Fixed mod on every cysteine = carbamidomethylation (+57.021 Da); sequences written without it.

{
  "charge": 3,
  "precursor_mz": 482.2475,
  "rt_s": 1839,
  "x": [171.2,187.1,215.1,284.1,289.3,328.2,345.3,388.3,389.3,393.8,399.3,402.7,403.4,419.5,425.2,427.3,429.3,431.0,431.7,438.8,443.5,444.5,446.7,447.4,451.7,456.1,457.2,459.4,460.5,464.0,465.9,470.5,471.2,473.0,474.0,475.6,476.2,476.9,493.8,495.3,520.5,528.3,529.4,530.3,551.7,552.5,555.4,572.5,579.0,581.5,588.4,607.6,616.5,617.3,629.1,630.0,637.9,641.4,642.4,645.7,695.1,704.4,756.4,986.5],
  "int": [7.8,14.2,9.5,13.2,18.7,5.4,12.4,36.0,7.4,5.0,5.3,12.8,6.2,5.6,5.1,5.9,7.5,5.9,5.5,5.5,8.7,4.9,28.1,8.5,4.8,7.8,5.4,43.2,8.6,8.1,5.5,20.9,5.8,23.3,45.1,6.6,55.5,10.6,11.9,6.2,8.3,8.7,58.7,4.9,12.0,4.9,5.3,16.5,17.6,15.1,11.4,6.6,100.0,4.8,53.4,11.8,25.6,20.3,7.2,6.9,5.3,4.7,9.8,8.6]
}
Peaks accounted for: 289.3: y2, 388.3: y3, 459.4: y4, 588.4: y5, 345.3: y6 2+, 402.7: y7 2+, 581.5: y10 2+, 637.9: y11 2+, 171.2: b2, 284.1: b3, 399.3: b4, 528.3: b5, 641.4: b6, 756.4: b7, 429.3: b8 2+, 986.5: b9, 493.8: b9 2+, 529.4: b10 2+, 579.0: b11 2+, 393.8: y7-H2O 2+, 572.5: y10-H2O 2+, 629.1: y11-H2O 2+, 520.5: b10-H2O 2+, 476.2: prec-H2O 3+, 389.3: y3 13C, 460.5: y4 13C, 642.4: b6 13C
Suggested sequence: GLIDEIDTEAVNR
Match confidence: 99%
Other candidates: nothing close
Bonds covered: 10 of 12
Neutral mass: 1443.721 Da
Order not shown by the fragments: G1-L2, N12-R13

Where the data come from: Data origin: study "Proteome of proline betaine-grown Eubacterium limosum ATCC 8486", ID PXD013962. Sample source (organism): Eubacterium limosum. Anaerobic cultures harvested at OD600 0.45; cryogrinding, RIPA and urea/thiourea lysis, TCA precipitation, trypsin digestion; 2D LC (high-pH C18, 8 fractions, then low-pH C18) on Orbitrap Fusion with CID/ETD ion-trap MS2. The protease here was trypsin. Instrument for these spectra: Orbitrap Fusion. Fragments were measured at unit resolution, so match them within 0.5 m/z.